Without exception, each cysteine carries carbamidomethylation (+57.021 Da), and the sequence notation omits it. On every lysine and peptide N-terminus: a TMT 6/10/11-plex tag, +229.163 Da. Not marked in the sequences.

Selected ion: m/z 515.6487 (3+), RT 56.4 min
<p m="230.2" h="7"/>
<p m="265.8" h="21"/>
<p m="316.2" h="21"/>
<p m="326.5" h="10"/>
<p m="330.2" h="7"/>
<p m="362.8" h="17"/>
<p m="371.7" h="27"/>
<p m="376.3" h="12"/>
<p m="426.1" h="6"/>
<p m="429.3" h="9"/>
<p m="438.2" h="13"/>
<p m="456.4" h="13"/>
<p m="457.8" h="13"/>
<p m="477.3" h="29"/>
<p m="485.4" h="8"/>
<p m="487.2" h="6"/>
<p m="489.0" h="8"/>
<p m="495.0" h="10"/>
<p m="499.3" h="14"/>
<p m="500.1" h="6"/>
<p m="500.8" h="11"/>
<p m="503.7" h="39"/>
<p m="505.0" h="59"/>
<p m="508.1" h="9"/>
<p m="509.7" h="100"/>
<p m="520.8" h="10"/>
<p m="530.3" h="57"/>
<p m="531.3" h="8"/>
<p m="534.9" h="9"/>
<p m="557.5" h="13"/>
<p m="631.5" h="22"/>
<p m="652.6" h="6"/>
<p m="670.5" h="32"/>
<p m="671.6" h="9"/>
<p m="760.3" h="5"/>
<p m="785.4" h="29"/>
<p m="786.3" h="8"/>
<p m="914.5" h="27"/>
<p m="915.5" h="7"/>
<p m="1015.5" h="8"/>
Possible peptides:
#1 IITLDET[-18.0106]ATK (50%)
#2 IITLDETAT[-18.0106]K (25%)
Labelled peaks (first sequence): 509.7 = parent-H2O 3+, 670.5 = b_4, 477.3 = y_2, 785.4 = b_5, 914.5 = b_6, 631.5 = y_4, 316.2 = y_4 2+, 499.3 = b_7 2+, 557.5 = b_3, 438.2 = y_6 2+, 456.4 = b_2, 457.8 = b_6 2+, 376.3 = y_1, 495.0 = y_7 2+, 534.9 = b_8 2+, 671.6 = b_4 M+1, 429.3 = y_6-H2O 2+, 786.3 = b_5 M+1, 915.5 = b_6 M+1, 652.6 = b_4-H2O

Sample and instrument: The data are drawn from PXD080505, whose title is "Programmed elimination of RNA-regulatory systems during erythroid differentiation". The study's record names Homo sapiens and Mus musculus. Sample details: material: sorted blood reticulocytes; method: TMT multiplexed, SPS-MS3 with FAIMS; fraction: BPRP fraction 09. The protease here was trypsin. Fragmentation | CID. The fragment scans are low resolution (about ±0.5 m/z).